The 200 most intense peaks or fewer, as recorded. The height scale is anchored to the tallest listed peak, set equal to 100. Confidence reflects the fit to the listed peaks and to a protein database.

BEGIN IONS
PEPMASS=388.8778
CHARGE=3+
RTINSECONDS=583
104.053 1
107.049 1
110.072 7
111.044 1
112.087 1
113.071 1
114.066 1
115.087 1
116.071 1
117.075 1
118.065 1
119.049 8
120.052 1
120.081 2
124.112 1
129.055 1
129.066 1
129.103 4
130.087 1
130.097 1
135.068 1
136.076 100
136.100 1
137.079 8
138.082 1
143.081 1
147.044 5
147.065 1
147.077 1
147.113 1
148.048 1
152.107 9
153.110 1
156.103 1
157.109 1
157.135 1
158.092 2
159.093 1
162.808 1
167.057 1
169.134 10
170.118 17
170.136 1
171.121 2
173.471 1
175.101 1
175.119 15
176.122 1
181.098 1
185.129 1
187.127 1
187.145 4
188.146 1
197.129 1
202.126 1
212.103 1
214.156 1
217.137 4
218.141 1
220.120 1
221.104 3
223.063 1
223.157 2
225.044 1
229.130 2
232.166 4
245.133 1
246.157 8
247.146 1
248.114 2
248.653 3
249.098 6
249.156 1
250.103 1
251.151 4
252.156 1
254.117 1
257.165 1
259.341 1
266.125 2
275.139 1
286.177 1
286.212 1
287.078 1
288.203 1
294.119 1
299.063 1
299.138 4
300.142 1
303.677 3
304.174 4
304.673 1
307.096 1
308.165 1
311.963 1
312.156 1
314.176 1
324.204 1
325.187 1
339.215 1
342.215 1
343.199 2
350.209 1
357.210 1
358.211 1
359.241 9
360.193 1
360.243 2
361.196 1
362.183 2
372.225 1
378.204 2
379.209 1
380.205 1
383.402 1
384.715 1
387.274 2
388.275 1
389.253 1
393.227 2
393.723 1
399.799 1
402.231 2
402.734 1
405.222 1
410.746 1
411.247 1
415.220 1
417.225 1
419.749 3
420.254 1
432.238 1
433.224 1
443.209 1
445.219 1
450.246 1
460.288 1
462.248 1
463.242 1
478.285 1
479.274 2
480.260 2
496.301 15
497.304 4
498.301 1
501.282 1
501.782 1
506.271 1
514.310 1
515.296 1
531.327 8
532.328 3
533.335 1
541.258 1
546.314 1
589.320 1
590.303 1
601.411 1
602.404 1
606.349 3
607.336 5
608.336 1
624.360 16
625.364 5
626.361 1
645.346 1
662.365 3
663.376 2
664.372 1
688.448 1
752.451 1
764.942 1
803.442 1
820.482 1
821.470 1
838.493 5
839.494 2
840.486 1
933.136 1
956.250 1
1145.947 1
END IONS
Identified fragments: [(110.072, "imm(H)"), (112.087, "imm(R-NH3)"), (136.076, "imm(Y)"), (137.079, "imm(Y) 13C"), (138.082, "imm(Y) 13C2"), (157.109, "y1-H2O"), (157.135, "internal-LA-CO"), (158.092, "y1-NH3"), (175.119, "y1"), (176.122, "y1 13C"), (185.129, "internal-LA"), (223.157, "internal-HL-CO"), (229.130, "y2-NH3"), (246.157, "y2"), (248.653, "y4++"), (249.156, "y4++ 13C"), (251.151, "internal-HL"), (252.156, "internal-HL 13C"), (266.125, "internal-QH"), (299.138, "a2"), (300.142, "a2 13C"), (304.174, "y5-NH3++"), (304.673, "y5-NH3++ 13C"), (342.215, "y3-NH3"), (343.199, "internal-K(+86.04)Q"), (350.209, "internal-YK(+86.04)-CO"), (359.241, "y3"), (360.243, "y3 13C"), (378.204, "internal-YK(+86.04)"), (379.209, "internal-QHL"), (419.749, "y6++"), (420.254, "y6++ 13C"), (450.246, "internal-QHLA"), (479.274, "y4-NH3"), (480.260, "internal-K(+86.04)QH"), (496.301, "y4"), (497.304, "y4 13C"), (501.282, "y7++"), (501.782, "y7++ 13C"), (607.336, "y5-NH3"), (608.336, "y5-NH3 13C"), (624.360, "y5"), (625.364, "y5 13C"), (821.470, "y6-NH3"), (838.493, "y6"), (839.494, "y6 13C")]
Suggested sequence: YYK(+86.04)QHLAR (90%)
Monoisotopic mass: 1163.6087 Da | Share of listed intensity explained: 58% | Cleavages seen: 7 of 7 | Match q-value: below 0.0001 | Precursor neutral mass: 1163.612 Da | Residues whose order the peaks leave open: none

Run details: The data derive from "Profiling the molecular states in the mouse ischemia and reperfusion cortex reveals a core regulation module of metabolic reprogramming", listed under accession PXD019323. Sampled organism(s): Mus musculus. Cleavage enzyme: trypsin. Instrument: Q Exactive Plus (fragmentation by HCD).